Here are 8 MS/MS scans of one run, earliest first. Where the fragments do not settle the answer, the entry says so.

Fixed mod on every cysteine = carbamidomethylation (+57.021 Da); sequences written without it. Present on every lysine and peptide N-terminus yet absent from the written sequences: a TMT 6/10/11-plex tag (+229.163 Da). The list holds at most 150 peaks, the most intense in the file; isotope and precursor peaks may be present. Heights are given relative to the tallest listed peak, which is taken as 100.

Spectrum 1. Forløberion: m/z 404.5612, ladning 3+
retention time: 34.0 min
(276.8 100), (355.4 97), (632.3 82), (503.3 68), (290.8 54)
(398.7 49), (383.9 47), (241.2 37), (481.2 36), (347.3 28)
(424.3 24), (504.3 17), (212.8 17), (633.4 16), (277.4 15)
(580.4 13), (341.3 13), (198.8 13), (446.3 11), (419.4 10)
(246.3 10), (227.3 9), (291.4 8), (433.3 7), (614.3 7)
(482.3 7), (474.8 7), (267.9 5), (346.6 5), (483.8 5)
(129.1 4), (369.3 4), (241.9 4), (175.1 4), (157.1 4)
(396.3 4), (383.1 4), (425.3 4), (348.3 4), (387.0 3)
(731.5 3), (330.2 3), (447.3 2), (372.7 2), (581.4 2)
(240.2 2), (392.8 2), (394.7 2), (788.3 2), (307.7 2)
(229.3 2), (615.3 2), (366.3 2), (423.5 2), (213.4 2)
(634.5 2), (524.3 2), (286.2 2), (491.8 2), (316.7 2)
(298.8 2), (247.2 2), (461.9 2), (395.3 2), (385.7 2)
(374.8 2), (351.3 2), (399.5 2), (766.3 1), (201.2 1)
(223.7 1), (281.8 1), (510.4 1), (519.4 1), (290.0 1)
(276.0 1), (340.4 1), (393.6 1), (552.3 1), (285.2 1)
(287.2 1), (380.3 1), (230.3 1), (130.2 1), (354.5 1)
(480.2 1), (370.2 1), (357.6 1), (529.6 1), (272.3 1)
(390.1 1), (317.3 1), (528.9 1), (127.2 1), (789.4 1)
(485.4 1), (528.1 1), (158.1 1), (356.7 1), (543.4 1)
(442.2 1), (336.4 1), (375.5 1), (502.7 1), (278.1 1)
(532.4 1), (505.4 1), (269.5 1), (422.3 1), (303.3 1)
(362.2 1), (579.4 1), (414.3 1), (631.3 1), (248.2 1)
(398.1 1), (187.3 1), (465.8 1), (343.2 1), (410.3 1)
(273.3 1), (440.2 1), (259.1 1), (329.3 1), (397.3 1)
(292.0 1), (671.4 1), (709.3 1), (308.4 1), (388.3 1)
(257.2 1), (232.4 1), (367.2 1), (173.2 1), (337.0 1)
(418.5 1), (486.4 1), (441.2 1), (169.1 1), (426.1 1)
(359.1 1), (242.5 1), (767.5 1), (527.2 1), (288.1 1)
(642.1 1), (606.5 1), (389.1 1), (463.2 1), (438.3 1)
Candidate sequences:
1) GHGVQ[Deamidated]GVTAR - almost certain, 99%
Annotation: 175.1 is y1; 212.8 is b2++; 241.2 is b3++; 246.3 is y2; 290.8 is b4++; 330.2 is y3-NH3; 347.3 is y3; 355.4 is b5++; 383.9 is b6++; 394.7 is y8++; 396.3 is a2; 398.7 is precursor-H2O+++; 424.3 is b2; 425.3 is b2 isotope; 433.3 is b7++; 446.3 is y4; 447.3 is y4 isotope; 481.2 is b3; 482.3 is b3 isotope; 483.8 is b8++; 503.3 is y5; 504.3 is y5 isotope; 580.4 is b4; 581.4 is b4 isotope; 632.3 is y6; 633.4 is y6 isotope; 731.5 is y7

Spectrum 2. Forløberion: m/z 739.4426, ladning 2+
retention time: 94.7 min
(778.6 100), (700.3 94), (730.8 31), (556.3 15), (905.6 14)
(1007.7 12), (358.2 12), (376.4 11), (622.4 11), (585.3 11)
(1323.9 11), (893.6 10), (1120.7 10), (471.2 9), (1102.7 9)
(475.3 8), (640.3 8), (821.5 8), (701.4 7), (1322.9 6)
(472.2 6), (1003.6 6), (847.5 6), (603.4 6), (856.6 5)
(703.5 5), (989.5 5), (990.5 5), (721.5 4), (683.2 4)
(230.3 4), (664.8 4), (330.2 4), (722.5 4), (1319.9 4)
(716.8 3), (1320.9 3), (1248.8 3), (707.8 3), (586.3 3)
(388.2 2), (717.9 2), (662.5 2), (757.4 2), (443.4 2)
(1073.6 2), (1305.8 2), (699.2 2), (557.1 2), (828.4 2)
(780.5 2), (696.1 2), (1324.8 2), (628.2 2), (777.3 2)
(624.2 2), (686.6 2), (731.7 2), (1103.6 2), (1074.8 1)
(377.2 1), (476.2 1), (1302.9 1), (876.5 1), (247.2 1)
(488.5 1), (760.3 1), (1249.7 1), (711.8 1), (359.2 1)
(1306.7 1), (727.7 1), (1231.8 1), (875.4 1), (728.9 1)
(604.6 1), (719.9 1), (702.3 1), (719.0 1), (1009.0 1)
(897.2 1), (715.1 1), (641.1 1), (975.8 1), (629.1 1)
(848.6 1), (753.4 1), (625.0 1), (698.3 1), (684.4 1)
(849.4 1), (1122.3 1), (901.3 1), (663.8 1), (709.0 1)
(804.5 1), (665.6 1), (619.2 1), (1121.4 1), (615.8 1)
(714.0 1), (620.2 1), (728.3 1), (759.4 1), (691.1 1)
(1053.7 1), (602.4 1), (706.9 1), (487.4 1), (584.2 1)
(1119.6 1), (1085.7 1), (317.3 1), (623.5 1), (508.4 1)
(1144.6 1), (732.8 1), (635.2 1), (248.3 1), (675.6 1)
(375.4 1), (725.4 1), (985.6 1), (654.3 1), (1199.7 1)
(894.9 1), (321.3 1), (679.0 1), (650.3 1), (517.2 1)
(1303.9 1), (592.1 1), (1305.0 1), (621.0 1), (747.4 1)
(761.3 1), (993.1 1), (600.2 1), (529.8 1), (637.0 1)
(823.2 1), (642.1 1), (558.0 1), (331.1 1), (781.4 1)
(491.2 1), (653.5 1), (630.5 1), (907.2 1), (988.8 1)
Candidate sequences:
1) QINN[Deamidated]GVFVK - almost certain, 99%
Annotation: 330.2 is a1; 358.2 is b1; 359.2 is b1 isotope; 376.4 is y1; 377.2 is y1 isotope; 443.4 is a2; 471.2 is b2; 475.3 is y2; 476.2 is y2 isotope; 585.3 is b3; 586.3 is b3 isotope; 622.4 is y3; 623.5 is y3 isotope; 700.3 is b4; 701.4 is b4 isotope; 703.5 is y4-H2O; 721.5 is y4; 730.8 is precursor-H2O++; 757.4 is b5; 778.6 is y5; 856.6 is b6; 893.6 is y6; 989.5 is y7-H2O; 1003.6 is b7; 1007.7 is y7; 1102.7 is b8; 1103.6 is b8 isotope; 1120.7 is y8

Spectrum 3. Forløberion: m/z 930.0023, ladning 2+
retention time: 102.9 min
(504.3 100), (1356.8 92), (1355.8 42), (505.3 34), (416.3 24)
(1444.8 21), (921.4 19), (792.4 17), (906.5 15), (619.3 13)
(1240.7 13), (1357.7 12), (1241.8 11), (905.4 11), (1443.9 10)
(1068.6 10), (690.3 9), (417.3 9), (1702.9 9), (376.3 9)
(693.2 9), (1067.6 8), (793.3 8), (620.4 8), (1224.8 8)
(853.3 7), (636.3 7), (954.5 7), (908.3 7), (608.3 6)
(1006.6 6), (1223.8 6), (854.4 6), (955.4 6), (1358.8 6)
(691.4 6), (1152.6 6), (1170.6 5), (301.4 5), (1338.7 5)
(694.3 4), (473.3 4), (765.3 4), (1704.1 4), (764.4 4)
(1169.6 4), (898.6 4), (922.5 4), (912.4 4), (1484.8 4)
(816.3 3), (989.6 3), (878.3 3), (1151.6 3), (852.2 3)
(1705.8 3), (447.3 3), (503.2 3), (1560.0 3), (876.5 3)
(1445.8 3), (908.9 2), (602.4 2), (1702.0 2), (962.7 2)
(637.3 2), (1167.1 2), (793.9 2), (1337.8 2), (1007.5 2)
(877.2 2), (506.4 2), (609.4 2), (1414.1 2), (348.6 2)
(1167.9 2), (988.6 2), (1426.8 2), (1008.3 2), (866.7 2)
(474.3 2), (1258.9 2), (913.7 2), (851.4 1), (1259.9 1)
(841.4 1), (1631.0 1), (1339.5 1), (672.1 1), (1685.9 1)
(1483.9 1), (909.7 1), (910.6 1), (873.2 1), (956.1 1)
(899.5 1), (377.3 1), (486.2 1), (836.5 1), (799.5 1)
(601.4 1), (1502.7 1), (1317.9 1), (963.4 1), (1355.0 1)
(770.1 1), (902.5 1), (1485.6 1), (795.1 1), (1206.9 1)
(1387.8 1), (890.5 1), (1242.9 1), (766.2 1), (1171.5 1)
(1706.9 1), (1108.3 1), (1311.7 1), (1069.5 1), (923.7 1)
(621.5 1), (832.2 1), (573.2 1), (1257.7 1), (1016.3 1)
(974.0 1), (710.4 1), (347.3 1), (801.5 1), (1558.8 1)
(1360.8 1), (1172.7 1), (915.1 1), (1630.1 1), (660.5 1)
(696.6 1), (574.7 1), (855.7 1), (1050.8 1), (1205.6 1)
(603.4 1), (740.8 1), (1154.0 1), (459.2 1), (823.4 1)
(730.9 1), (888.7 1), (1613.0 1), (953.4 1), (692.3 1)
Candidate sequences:
1) ADGYGVLTYAN[Deamidated]GAK - almost certain, 99%
Annotation: 376.3 is y1; 377.3 is y1 isotope; 416.3 is b2; 417.3 is b2 isotope; 447.3 is y2; 473.3 is b3; 474.3 is b3 isotope; 504.3 is y3; 505.3 is y3 isotope; 602.4 is y4-NH3; 603.4 is y4-NH3 isotope; 608.3 is a4; 619.3 is y4; 636.3 is b4; 637.3 is b4 isotope; 690.3 is y5; 693.2 is b5; 694.3 is b5 isotope; 764.4 is a6; 792.4 is b6; 793.3 is b6 isotope; 853.3 is y6; 905.4 is b7; 954.5 is y7; 1006.6 is b8; 1007.5 is b8 isotope; 1067.6 is y8; 1151.6 is b9-H2O; 1169.6 is b9; 1223.8 is y10; 1240.7 is b10; 1241.8 is b10 isotope; 1337.8 is b11-H2O; 1338.7 is b11-NH3; 1355.8 is b11; 1443.9 is y12

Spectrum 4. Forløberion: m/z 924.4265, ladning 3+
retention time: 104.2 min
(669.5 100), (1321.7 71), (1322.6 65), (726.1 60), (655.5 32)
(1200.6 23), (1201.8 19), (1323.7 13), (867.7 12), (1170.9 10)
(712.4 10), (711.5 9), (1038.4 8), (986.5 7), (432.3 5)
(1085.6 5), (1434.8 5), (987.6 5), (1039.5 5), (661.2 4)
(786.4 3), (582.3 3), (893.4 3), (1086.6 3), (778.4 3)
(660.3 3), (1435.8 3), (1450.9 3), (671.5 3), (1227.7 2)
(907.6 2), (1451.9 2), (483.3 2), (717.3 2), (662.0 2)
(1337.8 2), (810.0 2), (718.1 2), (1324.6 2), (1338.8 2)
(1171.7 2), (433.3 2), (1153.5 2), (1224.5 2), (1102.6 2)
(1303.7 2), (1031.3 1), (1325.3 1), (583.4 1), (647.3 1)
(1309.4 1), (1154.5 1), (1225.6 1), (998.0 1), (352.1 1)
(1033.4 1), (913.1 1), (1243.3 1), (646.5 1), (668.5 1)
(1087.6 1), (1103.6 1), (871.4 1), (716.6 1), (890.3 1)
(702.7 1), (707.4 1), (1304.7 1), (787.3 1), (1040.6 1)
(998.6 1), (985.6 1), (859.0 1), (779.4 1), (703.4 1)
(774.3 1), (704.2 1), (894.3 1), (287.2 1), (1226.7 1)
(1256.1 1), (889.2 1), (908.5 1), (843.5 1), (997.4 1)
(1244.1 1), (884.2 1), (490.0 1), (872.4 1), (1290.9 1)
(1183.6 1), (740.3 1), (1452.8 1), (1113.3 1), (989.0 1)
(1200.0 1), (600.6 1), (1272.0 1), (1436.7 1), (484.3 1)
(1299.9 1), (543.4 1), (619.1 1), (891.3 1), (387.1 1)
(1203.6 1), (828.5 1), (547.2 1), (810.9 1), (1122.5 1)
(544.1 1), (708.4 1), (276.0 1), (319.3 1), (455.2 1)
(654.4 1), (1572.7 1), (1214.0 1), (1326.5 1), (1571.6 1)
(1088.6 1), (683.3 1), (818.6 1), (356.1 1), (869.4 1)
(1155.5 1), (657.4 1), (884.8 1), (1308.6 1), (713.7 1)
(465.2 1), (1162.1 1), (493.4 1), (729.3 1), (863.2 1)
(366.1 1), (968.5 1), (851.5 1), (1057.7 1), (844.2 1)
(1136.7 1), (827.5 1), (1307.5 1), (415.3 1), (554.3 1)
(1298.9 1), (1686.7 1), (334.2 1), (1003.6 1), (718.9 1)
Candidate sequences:
1) GPVVECDVDHIPADMEACDIGSR - almost certain, 99%
Annotation: 432.3 is y4; 433.3 is y4 isotope; 483.3 is b3; 484.3 is b3 isotope; 582.3 is b4; 583.4 is b4 isotope; 661.2 is y12++; 669.5 is b10++; 711.5 is b5; 726.1 is b11++; 778.4 is y7; 779.4 is y7 isotope; 786.4 is y14++; 867.7 is b14++; 893.4 is y16++; 907.6 is y8; 908.5 is y8 isotope; 986.5 is b7; 987.6 is b7 isotope; 1038.4 is y9; 1039.5 is y9 isotope; 1085.6 is b8; 1086.6 is b8 isotope; 1170.9 is b19++; 1200.6 is b9; 1201.8 is b9 isotope; 1321.7 is y12; 1322.6 is y12 isotope; 1434.8 is y13; 1435.8 is y13 isotope; 1450.9 is b11; 1451.9 is b11 isotope

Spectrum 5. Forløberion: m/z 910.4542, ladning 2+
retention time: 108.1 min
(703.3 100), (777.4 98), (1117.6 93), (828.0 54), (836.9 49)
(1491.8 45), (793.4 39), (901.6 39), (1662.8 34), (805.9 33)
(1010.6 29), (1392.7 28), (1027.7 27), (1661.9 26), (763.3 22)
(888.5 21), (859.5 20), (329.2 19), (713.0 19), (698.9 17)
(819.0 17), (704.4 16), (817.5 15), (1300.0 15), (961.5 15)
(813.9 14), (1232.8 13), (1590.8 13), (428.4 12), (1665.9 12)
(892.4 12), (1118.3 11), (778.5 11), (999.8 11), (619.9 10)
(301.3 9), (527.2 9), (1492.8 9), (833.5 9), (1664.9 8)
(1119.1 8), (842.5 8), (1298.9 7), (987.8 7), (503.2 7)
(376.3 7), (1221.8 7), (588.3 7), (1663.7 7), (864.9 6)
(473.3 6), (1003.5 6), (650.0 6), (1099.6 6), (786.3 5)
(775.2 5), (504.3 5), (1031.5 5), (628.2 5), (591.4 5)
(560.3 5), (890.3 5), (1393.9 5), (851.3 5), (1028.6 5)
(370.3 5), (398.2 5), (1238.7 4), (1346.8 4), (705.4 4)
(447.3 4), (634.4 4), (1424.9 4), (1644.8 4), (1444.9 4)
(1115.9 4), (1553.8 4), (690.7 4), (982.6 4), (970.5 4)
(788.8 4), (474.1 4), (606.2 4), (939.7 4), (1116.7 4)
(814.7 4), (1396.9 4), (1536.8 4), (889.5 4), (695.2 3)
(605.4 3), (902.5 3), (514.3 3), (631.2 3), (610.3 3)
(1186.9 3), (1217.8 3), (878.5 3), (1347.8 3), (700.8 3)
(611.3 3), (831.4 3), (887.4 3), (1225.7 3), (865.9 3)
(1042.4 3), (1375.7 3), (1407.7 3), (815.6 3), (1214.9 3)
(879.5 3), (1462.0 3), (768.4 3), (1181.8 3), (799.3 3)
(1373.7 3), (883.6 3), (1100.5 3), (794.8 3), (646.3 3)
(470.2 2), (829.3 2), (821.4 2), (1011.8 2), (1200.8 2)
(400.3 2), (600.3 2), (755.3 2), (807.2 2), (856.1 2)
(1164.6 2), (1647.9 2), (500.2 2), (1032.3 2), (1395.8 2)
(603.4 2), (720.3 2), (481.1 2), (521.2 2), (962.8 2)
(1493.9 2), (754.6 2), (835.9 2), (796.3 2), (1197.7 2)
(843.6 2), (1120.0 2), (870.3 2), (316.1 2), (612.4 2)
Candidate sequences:
1) VVCDRPAPGGWETF - almost certain, 99%
Annotation: 301.3 is a1; 329.2 is b1; 400.3 is a2; 428.4 is b2; 588.3 is b3; 619.9 is b10++; 703.3 is b4; 704.4 is b4 isotope; 713.0 is b11++; 777.4 is b12++; 793.4 is y7; 828.0 is b13++; 842.5 is b5-NH3; 843.6 is b5-NH3 isotope; 859.5 is b5; 901.6 is precursor-H2O++; 939.7 is b6-NH3; 961.5 is y9; 1010.6 is b7-NH3; 1011.8 is b7-NH3 isotope; 1027.7 is b7; 1028.6 is b7 isotope; 1099.6 is y10-H2O; 1100.5 is y10-H2O isotope; 1117.6 is y10; 1164.6 is b9-NH3; 1181.8 is b9; 1221.8 is b10-NH3; 1232.8 is y11; 1238.7 is b10; 1375.7 is y12-NH3; 1392.7 is y12; 1393.9 is y12 isotope; 1407.7 is b11-NH3; 1424.9 is b11; 1491.8 is y13; 1492.8 is y13 isotope; 1536.8 is b12-NH3; 1553.8 is b12

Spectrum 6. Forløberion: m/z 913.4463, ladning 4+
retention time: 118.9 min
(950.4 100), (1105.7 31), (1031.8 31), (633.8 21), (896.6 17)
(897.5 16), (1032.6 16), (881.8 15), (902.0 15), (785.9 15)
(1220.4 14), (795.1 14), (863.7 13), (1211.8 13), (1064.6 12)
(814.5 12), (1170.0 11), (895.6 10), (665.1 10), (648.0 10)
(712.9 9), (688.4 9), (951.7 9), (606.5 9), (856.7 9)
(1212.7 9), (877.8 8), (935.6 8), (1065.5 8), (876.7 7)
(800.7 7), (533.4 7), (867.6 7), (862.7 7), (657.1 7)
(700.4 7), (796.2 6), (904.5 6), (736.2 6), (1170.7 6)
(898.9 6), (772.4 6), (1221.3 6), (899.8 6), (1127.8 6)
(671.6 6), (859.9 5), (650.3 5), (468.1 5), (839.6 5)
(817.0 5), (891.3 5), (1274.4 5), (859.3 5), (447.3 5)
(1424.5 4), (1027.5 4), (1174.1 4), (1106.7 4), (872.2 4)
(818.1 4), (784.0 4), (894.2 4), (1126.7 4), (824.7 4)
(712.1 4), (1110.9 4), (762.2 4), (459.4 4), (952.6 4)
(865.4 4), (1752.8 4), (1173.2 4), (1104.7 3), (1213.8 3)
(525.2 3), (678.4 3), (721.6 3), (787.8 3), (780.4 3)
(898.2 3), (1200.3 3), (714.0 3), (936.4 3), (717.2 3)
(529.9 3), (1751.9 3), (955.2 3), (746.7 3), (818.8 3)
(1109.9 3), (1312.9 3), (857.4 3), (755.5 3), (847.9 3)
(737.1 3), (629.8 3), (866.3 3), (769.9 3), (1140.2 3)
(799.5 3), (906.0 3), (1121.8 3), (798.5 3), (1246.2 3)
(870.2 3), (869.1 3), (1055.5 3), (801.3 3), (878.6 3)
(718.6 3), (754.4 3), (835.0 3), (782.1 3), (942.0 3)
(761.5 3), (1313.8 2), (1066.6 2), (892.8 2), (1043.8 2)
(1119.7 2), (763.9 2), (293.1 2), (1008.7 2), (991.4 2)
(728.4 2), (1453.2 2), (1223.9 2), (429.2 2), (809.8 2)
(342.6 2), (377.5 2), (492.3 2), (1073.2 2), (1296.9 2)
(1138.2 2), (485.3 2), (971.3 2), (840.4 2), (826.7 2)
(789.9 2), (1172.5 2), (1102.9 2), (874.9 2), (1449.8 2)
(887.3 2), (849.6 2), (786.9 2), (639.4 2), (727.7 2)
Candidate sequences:
1) ALAGETYEFTEM[Oxidation]YPAMEAAAQAENRPDAK via the M+1 peak - more likely than not, 75%
2) ALAGETYEFTEM[Oxidation]YPAMEAAAQAEN[Deamidated]RPDAK - less likely, 15%
3) ALAGETYEFTEM[Oxidation]YPAMEAAAQ[Deamidated]AENRPDAK - less likely, 5%
Annotation under the best match: 447.3 is y2; 485.3 is b3; 606.5 is b9++; 633.8 is y16+++; 665.1 is y10++; 688.4 is y17+++; 772.4 is b6; 795.1 is b12++; 935.6 is b7; 936.4 is b7 isotope; 950.4 is y16++; 951.7 is b15-H2O++; 1031.8 is y17++; 1064.6 is b8; 1065.5 is b8 isotope; 1170.0 is y19++; 1211.8 is b9 or y20-NH3++; 1220.4 is y20++; 1751.9 is b13; 1752.8 is b13 isotope

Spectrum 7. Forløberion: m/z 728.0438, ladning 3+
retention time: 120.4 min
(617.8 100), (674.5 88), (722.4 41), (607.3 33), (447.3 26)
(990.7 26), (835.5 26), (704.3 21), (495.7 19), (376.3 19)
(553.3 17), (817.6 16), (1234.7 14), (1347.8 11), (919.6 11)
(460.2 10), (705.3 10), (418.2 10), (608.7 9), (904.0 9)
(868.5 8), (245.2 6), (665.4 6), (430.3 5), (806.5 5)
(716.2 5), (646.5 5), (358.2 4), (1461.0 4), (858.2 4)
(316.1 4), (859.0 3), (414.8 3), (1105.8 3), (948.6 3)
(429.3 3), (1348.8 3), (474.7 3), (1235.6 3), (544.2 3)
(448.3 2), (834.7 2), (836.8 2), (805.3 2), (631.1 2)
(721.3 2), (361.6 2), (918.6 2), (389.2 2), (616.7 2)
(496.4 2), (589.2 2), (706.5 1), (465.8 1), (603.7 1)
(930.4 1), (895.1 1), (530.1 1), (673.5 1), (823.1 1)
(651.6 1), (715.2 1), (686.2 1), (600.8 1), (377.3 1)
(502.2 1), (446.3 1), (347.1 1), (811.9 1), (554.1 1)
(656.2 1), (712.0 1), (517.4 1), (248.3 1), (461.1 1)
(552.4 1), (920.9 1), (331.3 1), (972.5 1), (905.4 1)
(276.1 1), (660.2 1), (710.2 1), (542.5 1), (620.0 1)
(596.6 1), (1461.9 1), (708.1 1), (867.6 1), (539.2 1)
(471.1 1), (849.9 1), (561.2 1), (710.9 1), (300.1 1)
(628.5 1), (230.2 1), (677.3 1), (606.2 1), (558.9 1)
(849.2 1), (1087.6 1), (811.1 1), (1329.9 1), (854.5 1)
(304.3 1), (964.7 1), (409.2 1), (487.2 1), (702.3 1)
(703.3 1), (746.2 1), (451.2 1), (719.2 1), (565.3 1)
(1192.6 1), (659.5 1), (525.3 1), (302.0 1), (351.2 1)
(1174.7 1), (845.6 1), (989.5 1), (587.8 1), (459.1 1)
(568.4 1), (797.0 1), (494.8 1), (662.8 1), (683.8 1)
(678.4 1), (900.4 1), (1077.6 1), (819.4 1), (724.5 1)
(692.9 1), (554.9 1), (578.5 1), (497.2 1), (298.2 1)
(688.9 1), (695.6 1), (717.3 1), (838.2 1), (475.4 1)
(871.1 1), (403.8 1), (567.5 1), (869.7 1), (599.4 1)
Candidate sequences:
1) TVSECLADELIN[Deamidated]CAK - almost certain, 99%
Annotation: 376.3 is y1; 377.3 is y1 isotope; 418.2 is y5++; 429.3 is y2-H2O; 447.3 is y2; 448.3 is y2 isotope; 460.2 is b6++; 495.7 is b7++; 553.3 is b8++; 607.3 is y3; 608.7 is b9-H2O++; 617.8 is b9++; 646.5 is b4; 665.4 is b10-H2O++; 674.5 is b10++; 806.5 is b5; 817.6 is y5-H2O; 835.5 is y5; 904.0 is b14++; 919.6 is b6; 948.6 is y6; 990.7 is b7; 1234.7 is b9; 1235.6 is b9 isotope; 1347.8 is b10; 1348.8 is b10 isotope; 1461.0 is b11; 1461.9 is b11 isotope

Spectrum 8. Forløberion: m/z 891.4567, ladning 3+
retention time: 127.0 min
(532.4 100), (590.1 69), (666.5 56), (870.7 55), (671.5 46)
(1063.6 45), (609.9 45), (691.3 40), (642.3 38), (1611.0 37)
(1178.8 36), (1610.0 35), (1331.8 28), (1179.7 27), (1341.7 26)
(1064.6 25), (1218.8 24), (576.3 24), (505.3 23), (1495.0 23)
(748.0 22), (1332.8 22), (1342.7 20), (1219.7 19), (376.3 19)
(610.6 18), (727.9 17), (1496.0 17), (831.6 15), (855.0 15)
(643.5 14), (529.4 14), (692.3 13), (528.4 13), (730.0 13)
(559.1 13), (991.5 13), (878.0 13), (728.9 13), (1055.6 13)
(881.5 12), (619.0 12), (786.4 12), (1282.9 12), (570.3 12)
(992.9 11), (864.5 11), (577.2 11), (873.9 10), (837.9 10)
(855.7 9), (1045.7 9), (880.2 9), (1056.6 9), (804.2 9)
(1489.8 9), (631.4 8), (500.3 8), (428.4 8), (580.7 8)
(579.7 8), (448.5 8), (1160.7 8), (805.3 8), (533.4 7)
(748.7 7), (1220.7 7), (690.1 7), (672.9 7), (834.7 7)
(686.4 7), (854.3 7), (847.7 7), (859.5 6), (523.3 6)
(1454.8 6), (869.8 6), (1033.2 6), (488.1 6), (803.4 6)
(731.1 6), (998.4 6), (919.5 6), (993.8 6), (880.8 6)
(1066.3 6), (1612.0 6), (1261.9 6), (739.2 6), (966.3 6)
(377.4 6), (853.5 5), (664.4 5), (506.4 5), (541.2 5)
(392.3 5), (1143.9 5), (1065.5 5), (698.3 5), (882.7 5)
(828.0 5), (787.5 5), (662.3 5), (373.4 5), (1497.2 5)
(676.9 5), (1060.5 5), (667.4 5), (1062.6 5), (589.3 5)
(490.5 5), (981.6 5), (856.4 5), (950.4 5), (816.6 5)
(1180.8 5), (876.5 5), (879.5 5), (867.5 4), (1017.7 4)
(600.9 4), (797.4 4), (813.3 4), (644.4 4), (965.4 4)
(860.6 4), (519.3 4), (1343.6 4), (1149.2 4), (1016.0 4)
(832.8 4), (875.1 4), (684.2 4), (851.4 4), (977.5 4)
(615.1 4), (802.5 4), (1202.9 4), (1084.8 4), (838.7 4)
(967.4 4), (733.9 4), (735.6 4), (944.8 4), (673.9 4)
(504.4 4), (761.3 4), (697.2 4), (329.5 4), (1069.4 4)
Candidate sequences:
1) VVTISGPDGYIYDPAGM[Oxidation]N[Deamidated]AEK - almost certain, 98%
Annotation: 376.3 is y1; 377.4 is y1 isotope; 428.4 is b2; 505.3 is y2; 506.4 is y2 isotope; 529.4 is b3; 532.4 is y8++; 576.3 is y3; 577.2 is y3 isotope; 590.1 is y9++; 609.9 is b10++; 642.3 is b4; 643.5 is b4 isotope; 666.5 is b11++; 671.5 is y10++; 691.3 is y4; 692.3 is y4 isotope; 727.9 is y11++; 748.0 is b12++; 786.4 is b6; 787.5 is b6 isotope; 837.9 is y13++; 855.7 is a7; 991.5 is b17++; 1055.6 is b9; 1056.6 is b9 isotope; 1063.6 is y8; 1064.6 is y8 isotope; 1178.8 is y9; 1179.7 is y9 isotope; 1218.8 is b10; 1219.7 is b10 isotope; 1331.8 is b11; 1332.8 is b11 isotope; 1341.7 is y10; 1342.7 is y10 isotope; 1454.8 is y11; 1495.0 is b12; 1496.0 is b12 isotope; 1610.0 is b13; 1611.0 is b13 isotope

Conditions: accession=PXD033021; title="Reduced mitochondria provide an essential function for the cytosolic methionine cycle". Sample: Paratrimastix pyriformis. The digesting enzyme was trypsin. MS instrument: Orbitrap Fusion | fragmentation: CID. Fragments were measured at unit resolution, so match them within 0.5 m/z.